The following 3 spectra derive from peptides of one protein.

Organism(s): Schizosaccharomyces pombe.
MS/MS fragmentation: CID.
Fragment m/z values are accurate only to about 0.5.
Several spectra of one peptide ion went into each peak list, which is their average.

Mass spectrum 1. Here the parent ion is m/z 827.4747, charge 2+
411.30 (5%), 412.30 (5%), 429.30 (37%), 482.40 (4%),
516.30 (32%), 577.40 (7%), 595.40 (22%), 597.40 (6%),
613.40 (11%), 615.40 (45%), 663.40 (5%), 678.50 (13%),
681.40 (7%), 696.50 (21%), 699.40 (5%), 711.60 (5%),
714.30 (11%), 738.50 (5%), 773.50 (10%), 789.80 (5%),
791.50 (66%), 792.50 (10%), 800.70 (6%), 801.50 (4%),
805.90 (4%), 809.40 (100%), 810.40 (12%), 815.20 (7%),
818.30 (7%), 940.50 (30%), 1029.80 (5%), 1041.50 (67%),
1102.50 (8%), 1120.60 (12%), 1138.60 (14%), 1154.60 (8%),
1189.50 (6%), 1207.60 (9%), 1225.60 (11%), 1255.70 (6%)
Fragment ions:
y4-H2O: 411.30
y4: 429.30
b5-H2O: 482.40
y5: 516.30
b6-H2O: 595.40
y6-H2O: 597.40
b6: 613.40
y6: 615.40
b7-H2O: 696.50
b7: 714.30
b8-H2O or y8-H2O: 809.40
y9: 940.50
y10: 1041.50
b11-H2O: 1120.60
b11: 1138.60
y11: 1154.60
b12-H2O: 1207.60
b12: 1225.60
y12: 1255.70
Peptide: TLIATITLPDVSPNAK (confident)

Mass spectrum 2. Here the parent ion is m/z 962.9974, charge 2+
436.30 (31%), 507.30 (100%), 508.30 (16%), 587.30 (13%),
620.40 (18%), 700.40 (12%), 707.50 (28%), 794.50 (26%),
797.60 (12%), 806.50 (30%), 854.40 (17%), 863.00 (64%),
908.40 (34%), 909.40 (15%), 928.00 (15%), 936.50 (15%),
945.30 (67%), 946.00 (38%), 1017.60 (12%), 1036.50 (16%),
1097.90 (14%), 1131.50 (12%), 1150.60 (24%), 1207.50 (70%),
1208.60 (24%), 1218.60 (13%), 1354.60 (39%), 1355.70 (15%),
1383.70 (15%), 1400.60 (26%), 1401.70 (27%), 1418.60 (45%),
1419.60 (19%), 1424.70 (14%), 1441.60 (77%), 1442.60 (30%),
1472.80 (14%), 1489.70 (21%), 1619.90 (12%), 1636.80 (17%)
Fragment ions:
y3: 436.30
y4: 507.30
y4 M+1: 508.30
y5: 620.40
b7-H2O: 700.40
y6: 707.50
y7: 794.50
y15-H2O^2+: 797.60
y15^2+: 806.50
y16^2+: 863.00
y8: 908.40
y8 M+1: 909.40
b10: 1017.60
y9: 1036.50
b11: 1131.50
y10: 1150.60
y11: 1207.50
y11 M+1: 1208.60
b12: 1218.60
y12: 1354.60
y12 M+1: 1355.70
b14-H2O: 1400.60
b14-NH3: 1401.70
b14: 1418.60
b14 M+1: 1419.60
y13-NH3: 1424.70
y13: 1441.60
y13 M+1: 1442.60
b15-NH3: 1472.80
b15: 1489.70
b16-NH3: 1619.90
b16: 1636.80
Peptide: TVIGISFGNQNSSIAFNR (confident)

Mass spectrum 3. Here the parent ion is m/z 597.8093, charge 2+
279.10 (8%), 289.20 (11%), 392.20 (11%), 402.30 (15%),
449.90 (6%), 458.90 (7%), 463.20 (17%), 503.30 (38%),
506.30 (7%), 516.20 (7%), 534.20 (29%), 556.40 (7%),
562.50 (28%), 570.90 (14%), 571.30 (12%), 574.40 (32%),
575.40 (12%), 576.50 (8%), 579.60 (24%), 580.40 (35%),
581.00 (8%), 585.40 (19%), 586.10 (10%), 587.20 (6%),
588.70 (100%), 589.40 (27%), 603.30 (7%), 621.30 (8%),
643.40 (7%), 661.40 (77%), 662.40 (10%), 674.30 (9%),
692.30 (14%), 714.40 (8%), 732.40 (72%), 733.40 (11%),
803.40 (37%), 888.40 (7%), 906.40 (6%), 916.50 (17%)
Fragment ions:
b2: 279.10
y2: 289.20
b3: 392.20
y3: 402.30
y9-H2O^2+: 449.90
y9^2+: 458.90
b4: 463.20
y4: 503.30
a5: 506.30
b5-H2O: 516.20
b5: 534.20
y5-H2O: 556.40
y5: 574.40
y5 M+1: 575.40
p-H2O^2+: 588.70
b6-H2O: 603.30
b6: 621.30
y6-H2O: 643.40
y6: 661.40
y6 M+1: 662.40
b7-H2O: 674.30
b7: 692.30
y7-H2O: 714.40
y7: 732.40
y7 M+1: 733.40
y8: 803.40
b9-H2O: 888.40
b9: 906.40
y9: 916.50
Peptide: YDLAASATLNR (confident)

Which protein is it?
Heat shock protein 70 homolog C57A7.12 (SPAC57A7.12, P87142).

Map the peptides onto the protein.
TVIGISFGNQNSSIAFNR (25-42), YDLAASATLNR (326-336), TLIATITLPDVSPNAK (519-534).

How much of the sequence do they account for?
45 out of 566 residues (8%).